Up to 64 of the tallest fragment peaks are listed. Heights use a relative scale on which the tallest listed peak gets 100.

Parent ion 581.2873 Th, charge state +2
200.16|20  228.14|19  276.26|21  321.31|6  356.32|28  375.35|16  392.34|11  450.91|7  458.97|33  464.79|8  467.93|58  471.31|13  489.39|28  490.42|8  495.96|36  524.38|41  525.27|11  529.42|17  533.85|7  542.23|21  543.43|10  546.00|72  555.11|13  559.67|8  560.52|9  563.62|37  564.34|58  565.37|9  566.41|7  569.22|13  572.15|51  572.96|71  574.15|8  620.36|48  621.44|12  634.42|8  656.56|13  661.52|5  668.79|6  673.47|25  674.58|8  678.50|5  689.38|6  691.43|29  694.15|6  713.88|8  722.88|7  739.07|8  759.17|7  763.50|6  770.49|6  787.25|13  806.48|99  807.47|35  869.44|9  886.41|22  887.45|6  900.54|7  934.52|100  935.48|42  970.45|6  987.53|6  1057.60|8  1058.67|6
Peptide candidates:
1) NLQDAMNVTR - confident
Modified residues: none
Precursor mass error: -0.7 ppm
Share of listed intensity explained: 58%
Backbone bonds with an ion: 9 of 9
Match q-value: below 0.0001
Measured neutral mass: 1160.560 Da
Stretches of unproven order: none
Fragment assignments:
200.16|20 [a2]  228.14|19 [b2]  276.26|21 [y2]  321.31|6 [?]  356.32|28 [b3]  375.35|16 [y3]  392.34|11 [?]  450.91|7 [?]  458.97|33 [?]  464.79|8 [?]  467.93|58 [y8++]  471.31|13 [b4]  489.39|28 [y4]  490.42|8 [y4 13C]  495.96|36 [?]  524.38|41 [y9++]  525.27|11 [?]  529.42|17 [?]  533.85|7 [?]  542.23|21 [b5]  543.43|10 [b5 13C]  546.00|72 [?]  555.11|13 [?]  559.67|8 [?]  560.52|9 [?]  563.62|37 [?]  564.34|58 [?]  565.37|9 [?]  566.41|7 [?]  569.22|13 [?]  572.15|51 [prec-H2O++]  572.96|71 [?]  574.15|8 [?]  620.36|48 [y5]  621.44|12 [y5 13C]  634.42|8 [?]  656.56|13 [?]  661.52|5 [?]  668.79|6 [?]  673.47|25 [b6 or y6-H2O]  674.58|8 [?]  678.50|5 [?]  689.38|6 [?]  691.43|29 [y6]  694.15|6 [?]  713.88|8 [?]  722.88|7 [?]  739.07|8 [?]  759.17|7 [?]  763.50|6 [?]  770.49|6 [b7-NH3]  787.25|13 [?]  806.48|99 [y7]  807.47|35 [y7 13C]  869.44|9 [b8-NH3]  886.41|22 [b8]  887.45|6 [b8 13C]  900.54|7 [?]  934.52|100 [y8]  935.48|42 [y8 13C]  970.45|6 [b9-NH3]  987.53|6 [b9]  1057.60|8 [?]  1058.67|6 [?]

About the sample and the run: The sample was prepared from Magallana gigas. Proteins were cut into peptides with trypsin. Fragment masses are of low resolution, good to about 0.5 m/z.